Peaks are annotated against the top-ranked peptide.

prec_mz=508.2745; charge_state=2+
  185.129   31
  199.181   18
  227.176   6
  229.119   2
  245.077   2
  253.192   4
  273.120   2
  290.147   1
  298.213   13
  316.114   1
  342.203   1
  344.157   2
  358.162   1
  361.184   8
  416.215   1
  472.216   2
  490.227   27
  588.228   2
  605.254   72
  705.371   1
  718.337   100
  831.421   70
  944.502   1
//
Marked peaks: b2 at 185.129; internal LI-CO at 199.181; internal LI at 227.176; internal ID at 229.119; internal DE at 245.077; y2-NH3 at 273.120; y2 at 290.147; b3 at 298.213; internal DEA at 316.114; internal IID at 342.203; y3-NH3 at 344.157; internal IDE at 358.162; y3 at 361.184; y7^2 at 416.215; y4-H2O at 472.216; y4 at 490.227; y5-NH3 at 588.228; y5 at 605.254; y6 at 718.337; y7 at 831.421; y8 at 944.502
Candidate: ALIIDEADR
Reliability: almost certain
Modifications: none
Molecular formula: C43H74N12O16
Precursor mass error: -0.1 ppm
Cleavages seen: 7 of 8
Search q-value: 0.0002
Neutral mass: 1014.534 Da
Residues whose order the peaks leave open: D8-R9

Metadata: The sample derives from Saccharomyces cerevisiae. Conditions of this sample: material: affinity pull-down eluate. Enzyme: trypsin. Tandem mass spectra were obtained on Orbitrap Fusion Lumos. Peaks come from MaxQuant's processed lists, in which most multiply charged fragments are given as 1+.